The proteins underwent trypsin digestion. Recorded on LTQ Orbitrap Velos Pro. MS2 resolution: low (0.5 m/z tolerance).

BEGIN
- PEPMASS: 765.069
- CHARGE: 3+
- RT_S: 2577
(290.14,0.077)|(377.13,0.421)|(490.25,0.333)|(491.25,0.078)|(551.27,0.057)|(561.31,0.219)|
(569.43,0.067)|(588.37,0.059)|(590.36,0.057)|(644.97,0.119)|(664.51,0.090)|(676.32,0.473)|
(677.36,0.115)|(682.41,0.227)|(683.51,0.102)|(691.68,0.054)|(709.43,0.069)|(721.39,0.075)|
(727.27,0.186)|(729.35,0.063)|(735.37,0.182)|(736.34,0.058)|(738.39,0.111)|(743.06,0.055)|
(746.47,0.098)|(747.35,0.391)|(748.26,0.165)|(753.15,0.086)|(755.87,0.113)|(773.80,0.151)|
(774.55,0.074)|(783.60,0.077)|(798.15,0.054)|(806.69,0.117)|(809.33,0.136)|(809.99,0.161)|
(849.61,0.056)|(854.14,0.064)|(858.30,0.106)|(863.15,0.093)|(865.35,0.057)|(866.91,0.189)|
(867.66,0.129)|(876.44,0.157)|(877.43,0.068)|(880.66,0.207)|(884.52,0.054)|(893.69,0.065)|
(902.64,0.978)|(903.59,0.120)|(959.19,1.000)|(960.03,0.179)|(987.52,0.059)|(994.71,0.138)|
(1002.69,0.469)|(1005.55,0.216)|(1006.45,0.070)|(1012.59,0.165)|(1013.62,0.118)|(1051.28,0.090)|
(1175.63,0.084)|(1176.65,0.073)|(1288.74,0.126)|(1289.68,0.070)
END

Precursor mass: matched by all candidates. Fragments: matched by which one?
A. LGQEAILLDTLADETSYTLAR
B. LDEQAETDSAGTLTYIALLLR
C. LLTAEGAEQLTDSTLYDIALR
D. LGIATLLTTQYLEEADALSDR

Answer: D
Per candidate, the matched b and y ions number 0 for A, 2 for B, 2 for C and 18 for D.

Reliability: firm, 99%
Annotation: b18++ 959.19, b17++ 902.64, y6 676.32, b19++ 1002.69, y3 377.13, y7 747.35, y4 490.25, b7 682.41, y5 561.31, y18++ or y9 1005.55, b16++ 866.91, b10 1012.59, y7 isotope 748.26, y8 876.44, b14++ 773.80, b15++ 809.33, b12 1288.74, b12++ 644.97, b10 isotope 1013.62, y14++ 806.69, y6 isotope 677.36, y13++ 755.87, b7 isotope 683.51, y15++ 863.15, b7-H2O 664.51, b20-H2O++ 1051.28, b11 1175.63, y4 isotope 491.25, y2 290.14, b8 783.60, b11 isotope 1176.65, b12 isotope 1289.68, b13++ 709.43, y8 isotope 877.43, b6 569.43, b17-H2O++ 893.69, y7-H2O 729.35, y9-H2O 987.52, b11++ 588.37, b9 884.52